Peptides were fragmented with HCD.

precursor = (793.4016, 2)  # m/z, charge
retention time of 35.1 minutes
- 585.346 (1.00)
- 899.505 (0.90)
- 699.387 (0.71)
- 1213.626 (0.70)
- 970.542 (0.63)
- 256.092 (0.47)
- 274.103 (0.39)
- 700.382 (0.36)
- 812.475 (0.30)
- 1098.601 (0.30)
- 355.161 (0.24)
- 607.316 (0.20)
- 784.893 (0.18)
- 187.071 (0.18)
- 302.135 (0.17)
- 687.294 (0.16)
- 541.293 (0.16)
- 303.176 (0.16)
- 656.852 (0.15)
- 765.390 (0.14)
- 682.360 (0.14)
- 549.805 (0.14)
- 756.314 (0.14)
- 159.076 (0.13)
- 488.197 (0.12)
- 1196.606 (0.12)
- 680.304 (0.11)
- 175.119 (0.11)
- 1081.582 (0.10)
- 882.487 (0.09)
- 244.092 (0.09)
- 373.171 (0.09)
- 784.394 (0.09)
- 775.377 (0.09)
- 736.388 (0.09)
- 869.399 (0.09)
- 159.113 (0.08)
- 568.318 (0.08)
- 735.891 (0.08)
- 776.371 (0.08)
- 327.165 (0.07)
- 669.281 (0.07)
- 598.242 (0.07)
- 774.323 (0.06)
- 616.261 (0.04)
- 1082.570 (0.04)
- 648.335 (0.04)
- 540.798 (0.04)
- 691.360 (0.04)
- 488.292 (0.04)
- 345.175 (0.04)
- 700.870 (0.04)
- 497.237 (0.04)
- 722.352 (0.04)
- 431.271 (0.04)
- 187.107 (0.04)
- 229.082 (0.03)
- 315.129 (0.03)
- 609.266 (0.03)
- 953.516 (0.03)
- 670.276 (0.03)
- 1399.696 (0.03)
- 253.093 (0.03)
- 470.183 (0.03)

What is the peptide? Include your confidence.
DASVDQASINPGKQR (prob. 99%)

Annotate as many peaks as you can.
159.08 [a2]; 159.11 [int. SV-CO]; 175.12 [y1]; 187.07 [b2]; 187.11 [int. SV]; 244.09 [int. DQ]; 256.09 [b3-H2O]; 274.10 [b3]; 302.14 [int. SVD]; 303.18 [y2]; 315.13 [int. DQA]; 345.18 [a4]; 355.16 [b4-H2O]; 373.17 [b4]; 431.27 [y3]; 470.18 [b5-H2O]; 488.20 [b5]; 488.29 [y4]; 540.80 [y10-H2O²⁺]; 541.29 [y10-NH3²⁺]; 549.81 [y10²⁺]; 568.32 [y5-NH3]; 585.35 [y5]; 598.24 [b6-H2O]; 607.32 [y11²⁺]; 616.26 [b6]; 648.34 [y12-NH3²⁺]; 656.85 [y12²⁺]; 669.28 [b7-H2O]; 682.36 [y6-NH3]; 687.29 [b7]; 691.36 [y13-H2O²⁺]; 699.39 [y6]; 735.89 [y14²⁺]; 736.39 [y14²⁺ isotope]; 756.31 [b8-H2O]; 774.32 [b8]; 784.39 [precursor-H2O²⁺]; 784.89 [precursor-NH3²⁺]; 812.48 [y7]; 869.40 [b9-H2O]; 899.51 [y8]; 953.52 [y9-NH3]; 970.54 [y9]; 1081.58 [y10-NH3]; 1098.60 [y10]; 1196.61 [y11-NH3]; 1213.63 [y11]

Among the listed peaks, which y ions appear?
y1, y2, y3, y4, y5, y6, y7, y8, y9, y10, y11, y12 and y14.